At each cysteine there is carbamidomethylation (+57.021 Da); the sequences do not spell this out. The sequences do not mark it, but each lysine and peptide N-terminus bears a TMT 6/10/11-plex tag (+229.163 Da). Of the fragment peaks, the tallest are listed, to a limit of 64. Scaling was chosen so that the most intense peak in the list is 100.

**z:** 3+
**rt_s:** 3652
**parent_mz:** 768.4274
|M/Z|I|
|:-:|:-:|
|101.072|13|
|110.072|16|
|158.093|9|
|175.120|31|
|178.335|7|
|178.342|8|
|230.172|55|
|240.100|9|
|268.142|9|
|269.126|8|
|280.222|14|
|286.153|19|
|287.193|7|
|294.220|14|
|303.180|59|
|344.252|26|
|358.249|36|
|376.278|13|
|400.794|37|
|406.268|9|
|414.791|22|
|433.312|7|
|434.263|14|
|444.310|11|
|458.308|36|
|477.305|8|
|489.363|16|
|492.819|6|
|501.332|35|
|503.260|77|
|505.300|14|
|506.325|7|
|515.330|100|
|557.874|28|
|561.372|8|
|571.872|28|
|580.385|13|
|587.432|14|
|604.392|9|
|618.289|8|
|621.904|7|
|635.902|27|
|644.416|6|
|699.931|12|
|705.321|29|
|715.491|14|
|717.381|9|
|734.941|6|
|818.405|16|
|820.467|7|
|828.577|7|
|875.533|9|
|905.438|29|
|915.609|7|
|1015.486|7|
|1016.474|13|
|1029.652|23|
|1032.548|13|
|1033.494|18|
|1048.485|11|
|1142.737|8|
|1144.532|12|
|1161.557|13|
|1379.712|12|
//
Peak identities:
y1 175.120
y2 303.180
y4 503.260
y5 618.289
y6 705.321
y7 818.405
y8 905.438
y9 1033.494
y10 1161.557
b1 587.432
b1^2+ 294.220
b2 715.491
b2^2+ 358.249
b3 828.577
b3^2+ 414.791
b4 915.609
b4^2+ 458.308
b5 1029.652
b5^2+ 515.330
b6 1142.737
b6^2+ 571.872
b7^2+ 635.902
b8^2+ 699.931
y1-NH3 158.093
y2-NH3 286.153
y9-H2O 1015.486
y9-NH3 1016.474
y10-NH3 1144.532
b5-H2O^2+ 506.325
b9-NH3^2+ 734.941
imm(Q) 101.072
cleaved tag 230.172
Peptide call: KQISNLQQSISDAEQR (0.99)
Modifications: only the fixed ones | Protein match: Keratin, type II cytoskeletal 1 (KRT1, P04264) | Position in protein: 417-432 | Measured neutral mass: 2302.260 Da | Order taken from the database: A13-E14

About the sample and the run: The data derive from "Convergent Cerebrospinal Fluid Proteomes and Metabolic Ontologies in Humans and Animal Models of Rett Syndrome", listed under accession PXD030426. Species listed for the study: Homo sapiens and Rattus norvegicus. Proteolytic enzyme: trypsin. Spectra from Orbitrap Fusion Lumos, fragmentation method HCD.